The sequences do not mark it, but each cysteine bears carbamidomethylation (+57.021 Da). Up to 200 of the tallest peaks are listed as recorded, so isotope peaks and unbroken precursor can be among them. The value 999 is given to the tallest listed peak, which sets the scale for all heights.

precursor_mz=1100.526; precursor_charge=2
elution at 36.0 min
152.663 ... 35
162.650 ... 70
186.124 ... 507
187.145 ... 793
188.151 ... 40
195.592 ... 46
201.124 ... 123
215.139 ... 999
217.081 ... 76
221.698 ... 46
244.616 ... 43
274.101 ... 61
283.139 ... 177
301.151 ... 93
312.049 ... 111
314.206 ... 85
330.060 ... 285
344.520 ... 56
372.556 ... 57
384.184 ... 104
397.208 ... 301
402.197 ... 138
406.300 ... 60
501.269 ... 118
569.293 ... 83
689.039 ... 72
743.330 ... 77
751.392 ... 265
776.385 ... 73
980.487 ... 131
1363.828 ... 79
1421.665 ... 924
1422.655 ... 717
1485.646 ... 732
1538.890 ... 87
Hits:
  TIVTDGKPQTDNDTGM[Oxidation]ISYK (60%)
Matched peaks: int GK at 186.124; a2 at 187.145; int VT at 201.124; b2 at 215.139; int TD at 217.081; int TDG at 274.101; int DGK at 301.151; b3 at 314.206; y3 at 397.208; int TDGK at 402.197; b6-18 at 569.293; y13(2+) at 743.330; y13 at 1485.646

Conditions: Proteins were proteolysed with trypsin.